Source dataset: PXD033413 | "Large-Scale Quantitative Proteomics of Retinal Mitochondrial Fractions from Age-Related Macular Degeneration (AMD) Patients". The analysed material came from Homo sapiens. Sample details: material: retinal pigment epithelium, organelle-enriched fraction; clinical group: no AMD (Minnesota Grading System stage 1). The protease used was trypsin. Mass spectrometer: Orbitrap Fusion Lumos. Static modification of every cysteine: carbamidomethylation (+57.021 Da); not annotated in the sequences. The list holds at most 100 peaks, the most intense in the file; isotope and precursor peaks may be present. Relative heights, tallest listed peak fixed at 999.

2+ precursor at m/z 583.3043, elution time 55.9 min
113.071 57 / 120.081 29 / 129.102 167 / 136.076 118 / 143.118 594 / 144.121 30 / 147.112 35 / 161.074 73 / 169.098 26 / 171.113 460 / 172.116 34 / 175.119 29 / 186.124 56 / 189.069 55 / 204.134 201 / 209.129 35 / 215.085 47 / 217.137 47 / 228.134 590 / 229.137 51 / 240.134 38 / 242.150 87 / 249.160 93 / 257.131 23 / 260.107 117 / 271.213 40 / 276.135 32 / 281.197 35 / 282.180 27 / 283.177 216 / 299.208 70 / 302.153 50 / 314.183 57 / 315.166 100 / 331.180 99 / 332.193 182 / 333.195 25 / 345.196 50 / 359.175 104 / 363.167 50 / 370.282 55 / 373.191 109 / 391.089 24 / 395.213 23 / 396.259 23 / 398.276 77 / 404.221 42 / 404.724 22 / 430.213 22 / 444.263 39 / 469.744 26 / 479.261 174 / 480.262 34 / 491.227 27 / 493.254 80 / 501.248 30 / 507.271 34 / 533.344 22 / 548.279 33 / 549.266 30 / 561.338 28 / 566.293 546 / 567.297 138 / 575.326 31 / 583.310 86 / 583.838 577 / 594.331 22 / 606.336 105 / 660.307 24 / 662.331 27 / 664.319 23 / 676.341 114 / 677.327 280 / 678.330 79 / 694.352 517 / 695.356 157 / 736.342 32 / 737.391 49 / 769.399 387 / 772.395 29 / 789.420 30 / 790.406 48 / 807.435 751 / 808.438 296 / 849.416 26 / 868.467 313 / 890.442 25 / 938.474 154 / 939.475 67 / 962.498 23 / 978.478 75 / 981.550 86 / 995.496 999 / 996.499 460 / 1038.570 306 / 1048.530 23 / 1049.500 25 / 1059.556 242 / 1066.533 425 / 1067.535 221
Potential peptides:
1. VAGMLQSFQGK	99%
Mods: none; Intensity explained: 71%; Protein: NADH-ubiquinone oxidoreductase 75 kDa subunit, mitochondrial (NDUFS1, P28331); Stretches of unproven order: none
What each peak is: 147.112 -> y1; 204.134 -> y2; 332.193 -> y3; 479.261 -> y4; 566.293 -> y5; 694.352 -> y6; 807.435 -> y7; 404.221 -> y7++; 938.474 -> y8; 469.744 -> y8++; 995.496 -> y9; 1066.533 -> y10; 171.113 -> b2; 228.134 -> b3; 359.175 -> b4; 129.102 -> y1-H2O; 186.124 -> y2-H2O; 314.183 -> y3-H2O; 315.166 -> y3-NH3; 548.279 -> y5-H2O; 549.266 -> y5-NH3; 676.341 -> y6-H2O; 677.327 -> y6-NH3; 789.420 -> y7-H2O; 790.406 -> y7-NH3; 395.213 -> y7-H2O++; 978.478 -> y9-NH3; 1048.530 -> y10-H2O; 1049.500 -> y10-NH3; 143.118 -> a2; 331.180 -> a4; 161.074 -> internal-GM-CO; 189.069 -> internal-GM; 242.150 -> internal-LQ; 260.107 -> internal-AGM; 276.135 -> internal-FQ; 302.153 -> internal-GML; 363.167 -> internal-QSF; 373.191 -> internal-MLQ; 430.213 -> internal-GMLQ; 491.227 -> internal-QSFQ; 120.081 -> imm F; 144.121 -> a2 iso1; 172.116 -> b2 iso1; 229.137 -> b3 iso1; 333.195 -> y3 iso1; 404.724 -> y7++ iso1; 480.262 -> y4 iso1; 567.297 -> y5 iso1; 678.330 -> y6-NH3 iso1; 695.356 -> y6 iso1; 808.438 -> y7 iso1; 939.475 -> y8 iso1; 996.499 -> y9 iso1; 1067.535 -> y10 iso1
Probable second peptide in the scan: YLSAQKPLLNDGQFR (3+), giving 175.119 -> y1; 507.271 -> y4; 736.342 -> y6; 849.416 -> y7; 1059.556 -> y9